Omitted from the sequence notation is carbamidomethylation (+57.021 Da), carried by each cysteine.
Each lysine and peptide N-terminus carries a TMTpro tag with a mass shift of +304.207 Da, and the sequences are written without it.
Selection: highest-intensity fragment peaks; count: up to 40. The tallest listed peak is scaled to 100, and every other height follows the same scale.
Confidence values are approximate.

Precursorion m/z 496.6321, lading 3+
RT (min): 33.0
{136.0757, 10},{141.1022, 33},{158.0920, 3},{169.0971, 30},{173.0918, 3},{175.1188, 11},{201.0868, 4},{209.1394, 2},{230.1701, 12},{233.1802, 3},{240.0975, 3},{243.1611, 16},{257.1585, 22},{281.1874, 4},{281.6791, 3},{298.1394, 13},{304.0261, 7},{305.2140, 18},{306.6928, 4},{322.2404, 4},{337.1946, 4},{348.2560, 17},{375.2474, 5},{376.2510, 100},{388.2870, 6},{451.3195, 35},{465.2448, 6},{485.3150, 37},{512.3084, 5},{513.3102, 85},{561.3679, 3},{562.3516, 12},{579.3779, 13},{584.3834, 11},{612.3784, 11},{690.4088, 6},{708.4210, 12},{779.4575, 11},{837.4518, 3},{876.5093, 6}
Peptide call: AHVPAEQK
Est. probability: 0.99
Next best: n/a
Modified residues: only the fixed ones
Explained intensity: 82%
Bond coverage: 7 of 7
Protein: Sulfite oxidase, mitochondrial (Suox, Q07116)
Organism: Rattus norvegicus
Fragment assignments:
| m/z | ion |
|---|---|
| 141.1022 | int(PA-CO) |
| 169.0971 | int(PA) |
| 173.0918 | int(AE-CO) |
| 201.0868 | int(AE) |
| 257.1585 | b2++ |
| 281.6791 | y2-NH3++ |
| 298.1394 | int(PAE) |
| 305.2140 | whole tag |
| 306.6928 | b3++ |
| 348.2560 | a1 |
| 376.2510 | b1 |
| 451.3195 | y1 |
| 485.3150 | a2 |
| 513.3102 | b2 |
| 561.3679 | y2-H2O |
| 562.3516 | y2-NH3 |
| 579.3779 | y2 |
| 584.3834 | a3 |
| 612.3784 | b3 |
| 690.4088 | y3-H2O |
| 708.4210 | y3 |
| 779.4575 | y4 |
| 876.5093 | y5 |

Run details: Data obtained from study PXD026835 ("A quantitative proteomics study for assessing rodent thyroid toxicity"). Organism: Rattus norvegicus. Experimental condition: strain: Wistar (RjHan:WI), male; material: liver; fraction: 2. The digesting enzyme was trypsin. The peptide ions were fragmented by HCD; the mass spectrometer was Q Exactive HF.